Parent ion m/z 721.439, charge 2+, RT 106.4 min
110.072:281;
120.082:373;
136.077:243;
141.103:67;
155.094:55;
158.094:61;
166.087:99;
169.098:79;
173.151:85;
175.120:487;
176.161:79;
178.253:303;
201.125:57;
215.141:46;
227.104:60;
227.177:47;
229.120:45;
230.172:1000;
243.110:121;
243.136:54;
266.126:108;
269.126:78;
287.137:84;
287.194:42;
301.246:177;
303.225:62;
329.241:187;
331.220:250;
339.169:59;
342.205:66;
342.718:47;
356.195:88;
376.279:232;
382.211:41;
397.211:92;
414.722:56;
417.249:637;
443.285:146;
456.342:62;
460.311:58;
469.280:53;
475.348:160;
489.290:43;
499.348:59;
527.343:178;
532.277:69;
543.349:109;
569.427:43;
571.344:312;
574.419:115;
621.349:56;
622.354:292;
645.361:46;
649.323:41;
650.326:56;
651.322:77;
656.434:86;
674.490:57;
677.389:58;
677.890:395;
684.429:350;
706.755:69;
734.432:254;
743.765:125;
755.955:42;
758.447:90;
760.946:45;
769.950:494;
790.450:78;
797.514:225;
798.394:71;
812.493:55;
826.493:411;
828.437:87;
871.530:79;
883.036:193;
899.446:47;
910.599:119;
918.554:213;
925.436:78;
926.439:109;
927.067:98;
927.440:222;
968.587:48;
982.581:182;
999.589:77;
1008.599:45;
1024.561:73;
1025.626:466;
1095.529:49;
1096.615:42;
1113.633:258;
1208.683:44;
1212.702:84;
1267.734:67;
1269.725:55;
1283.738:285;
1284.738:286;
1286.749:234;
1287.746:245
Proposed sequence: [TMT6plex]-VNQLLLDIER
Estimated probability: 99%
Alternative assignments: n/a
PTMs: a TMT 6/10/11-plex tag on the N-terminus
Molecular formula: C61[13C]4H113N16[15N]O19
Calculated monoisotopic mass: 1440.8503 Da
Share of listed intensity explained: 37%
Bonds covered: 8 of 9
From protein: Endoribonuclease YoeB (Dhaf_2026, B8FRE8)
Organism: Desulfitobacterium hafniense
Annotated peaks:
* 158.094 = y1-NH3
* 175.120 = y1
* 230.172 = intact tag
* 287.137 = y2-NH3
* 301.246 = a1
* 329.241 = b1
* 342.205 = internal LLD
* 356.195 = internal NQL
* 417.249 = y3
* 443.285 = b2
* 469.280 = internal NQLL
* 532.277 = y4
* 543.349 = a3
* 571.344 = b3
* 645.361 = y5
* 656.434 = a4
* 684.429 = b4
* 758.447 = y6
* 797.514 = b5
* 871.530 = y7
* 910.599 = b6
* 999.589 = y8
* 1008.599 = b7-NH3
* 1025.626 = b7
* 1096.615 = y9-NH3
* 1113.633 = y9

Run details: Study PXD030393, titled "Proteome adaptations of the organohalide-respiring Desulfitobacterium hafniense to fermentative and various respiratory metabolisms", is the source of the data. The sample originates from Desulfitobacterium hafniense DCB-2. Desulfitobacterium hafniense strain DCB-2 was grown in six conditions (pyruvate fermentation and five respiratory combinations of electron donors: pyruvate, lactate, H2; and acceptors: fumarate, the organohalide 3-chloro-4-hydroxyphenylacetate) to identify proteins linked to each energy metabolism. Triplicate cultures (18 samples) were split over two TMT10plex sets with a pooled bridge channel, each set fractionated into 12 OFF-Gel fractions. Sample details: strain: DCB-2; material: cells; extract: OFF-Gel peptide fraction; fraction: 02. Cleaved with trypsin. Measured on Orbitrap Fusion Lumos (HCD).